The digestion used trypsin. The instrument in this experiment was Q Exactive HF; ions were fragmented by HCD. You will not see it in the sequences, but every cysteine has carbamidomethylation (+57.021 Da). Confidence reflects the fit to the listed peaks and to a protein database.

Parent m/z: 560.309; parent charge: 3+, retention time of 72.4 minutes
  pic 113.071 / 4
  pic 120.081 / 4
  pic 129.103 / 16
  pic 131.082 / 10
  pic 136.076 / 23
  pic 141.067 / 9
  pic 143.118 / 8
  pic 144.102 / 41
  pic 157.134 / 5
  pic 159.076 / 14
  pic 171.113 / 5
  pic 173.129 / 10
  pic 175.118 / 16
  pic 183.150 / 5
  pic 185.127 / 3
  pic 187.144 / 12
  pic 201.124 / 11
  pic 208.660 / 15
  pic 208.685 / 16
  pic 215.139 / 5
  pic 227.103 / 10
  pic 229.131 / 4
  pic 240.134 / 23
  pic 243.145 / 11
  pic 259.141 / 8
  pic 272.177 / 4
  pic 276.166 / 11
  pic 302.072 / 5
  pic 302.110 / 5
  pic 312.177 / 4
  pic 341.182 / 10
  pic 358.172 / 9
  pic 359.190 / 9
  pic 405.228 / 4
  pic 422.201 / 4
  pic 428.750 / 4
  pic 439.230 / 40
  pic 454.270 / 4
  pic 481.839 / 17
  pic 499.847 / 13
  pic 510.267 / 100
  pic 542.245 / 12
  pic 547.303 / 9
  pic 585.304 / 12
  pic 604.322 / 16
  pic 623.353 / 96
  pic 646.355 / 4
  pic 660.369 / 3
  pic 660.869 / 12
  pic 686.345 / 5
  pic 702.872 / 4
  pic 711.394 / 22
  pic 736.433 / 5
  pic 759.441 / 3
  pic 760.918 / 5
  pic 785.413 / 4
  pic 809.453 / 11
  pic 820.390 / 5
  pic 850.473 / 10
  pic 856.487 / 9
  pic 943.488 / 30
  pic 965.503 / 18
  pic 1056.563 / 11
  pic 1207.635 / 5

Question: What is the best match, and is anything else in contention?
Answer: GTVTINKDNILAYTR (99%)

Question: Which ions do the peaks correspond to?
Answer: 131.082 = a2; 136.076 = imm Y; 141.067 = b2-H2O; 157.134 = LA-CO internal; 159.076 = b2; 173.129 = TV-CO internal; 175.118 = y1; 185.127 = LA internal; 187.144 = TI-CO internal; 201.124 = TV internal; 215.139 = TI internal; 240.134 = b3-H2O; 243.145 = NK internal; 259.141 = y2-NH3; 276.166 = y2; 312.177 = y5++; 341.182 = b4-H2O; 358.172 = NKD internal; 359.190 = b4; 422.201 = y3-NH3; 439.230 = y3; 454.270 = b5-H2O; 510.267 = y4; 547.303 = y9++; 604.322 = y10++; 623.353 = y5; 660.869 = y11++; 702.872 = y12-NH3++; 711.394 = y12++; 736.433 = y6; 760.918 = y13++; 850.473 = y7; 943.488 = b9; 965.503 = y8; 1056.563 = b10; 1207.635 = y10

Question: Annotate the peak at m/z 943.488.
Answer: Peak m/z 943.488 -> b9: the first 9 residues (GTVTINKDN), charge 1+.

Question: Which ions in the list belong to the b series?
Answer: b2, b4, b9 and b10.

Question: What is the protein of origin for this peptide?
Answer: Transcriptional regulator (BSQ49_04370, A0A3S6QND8, Liquorilactobacillus hordei), residues 194 to 208.